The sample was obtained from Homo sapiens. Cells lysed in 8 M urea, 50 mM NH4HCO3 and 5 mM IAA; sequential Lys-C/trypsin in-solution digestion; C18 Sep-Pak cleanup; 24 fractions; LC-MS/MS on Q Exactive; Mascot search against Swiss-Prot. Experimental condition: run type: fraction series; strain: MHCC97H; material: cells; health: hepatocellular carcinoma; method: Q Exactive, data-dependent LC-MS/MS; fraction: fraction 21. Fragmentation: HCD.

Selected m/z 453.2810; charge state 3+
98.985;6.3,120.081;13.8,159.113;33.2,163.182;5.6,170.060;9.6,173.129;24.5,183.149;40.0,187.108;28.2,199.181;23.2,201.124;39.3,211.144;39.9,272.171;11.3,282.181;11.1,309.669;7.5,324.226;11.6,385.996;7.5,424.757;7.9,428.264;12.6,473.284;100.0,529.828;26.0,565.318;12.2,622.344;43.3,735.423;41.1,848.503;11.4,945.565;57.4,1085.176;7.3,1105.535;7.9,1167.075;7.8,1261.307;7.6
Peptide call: VSILPLLGHGVPR
Certainty: almost certain, 99%
Chemical formula: C63H108N18O15
Calculated mass: 1356.8242 Da
Mass error: -2.2 ppm
Bonds covered: 9 of 12
Protein match: WW domain-binding protein 11 (WBP11, Q9Y2W2)
Position in protein: 180-192
Protein's organism: Homo sapiens
Precursor neutral mass: 1356.821 Da
Residues the ladder does not order: V1-S2, G10-V11, P12-R13
Fragment annotation:
| m/z | ion |
|---|---|
| 159.113 | a2 |
| 173.129 | int SI-CO |
| 183.149 | int LP-CO |
| 187.108 | b2 |
| 201.124 | int SI |
| 211.144 | int LP |
| 272.171 | y2 |
| 282.181 | b3-H2O |
| 324.226 | int ILP |
| 424.757 | y8++ |
| 428.264 | y4 |
| 473.284 | y9++ |
| 529.828 | y10++ |
| 565.318 | y5 |
| 622.344 | y6 |
| 735.423 | y7 |
| 848.503 | y8 |
| 945.565 | y9 |